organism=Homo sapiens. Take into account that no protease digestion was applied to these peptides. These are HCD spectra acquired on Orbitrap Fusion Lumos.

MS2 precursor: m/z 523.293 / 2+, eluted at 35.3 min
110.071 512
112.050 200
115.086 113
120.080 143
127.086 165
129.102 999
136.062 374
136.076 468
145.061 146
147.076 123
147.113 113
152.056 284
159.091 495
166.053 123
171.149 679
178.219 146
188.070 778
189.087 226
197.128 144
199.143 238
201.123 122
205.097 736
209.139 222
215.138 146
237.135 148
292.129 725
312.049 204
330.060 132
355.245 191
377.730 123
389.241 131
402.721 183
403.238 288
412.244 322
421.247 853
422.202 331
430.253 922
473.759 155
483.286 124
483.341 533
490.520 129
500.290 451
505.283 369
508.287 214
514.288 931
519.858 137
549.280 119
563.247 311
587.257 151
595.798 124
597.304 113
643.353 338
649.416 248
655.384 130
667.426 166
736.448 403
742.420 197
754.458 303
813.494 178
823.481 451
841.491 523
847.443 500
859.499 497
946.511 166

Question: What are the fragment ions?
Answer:
205.097,y1 +W
292.129,y2 +S
563.247,y5 +PSS
847.443,y7 +RK
946.511,y8 +V
473.759,y8^2
199.143,b2 +VV
355.245,b3 +R
483.341,b4 +K
667.426,b6 +PS
754.458,b7 +S
377.730,b7^2
841.491,b8 +S
421.247,b8^2
649.416,b6-18
736.448,b7-18
823.481,b8-18
412.244,b8-18^2
171.149,a2
813.494,a8
514.288,p-18^2
159.091,Imm-W

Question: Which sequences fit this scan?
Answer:
1. VVRKPSSSW	99%

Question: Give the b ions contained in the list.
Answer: b2, b3, b4, b6, b7 and b8.

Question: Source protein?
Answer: Gasdermin-D (GSDMD, P57764), residues 40 to 48.

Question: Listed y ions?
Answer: y1, y2, y5, y7 and y8.

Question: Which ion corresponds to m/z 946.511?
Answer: The peak at m/z 946.511 comes from y8, that is, the last 8 residues (VRKPSSSW), charge 1+.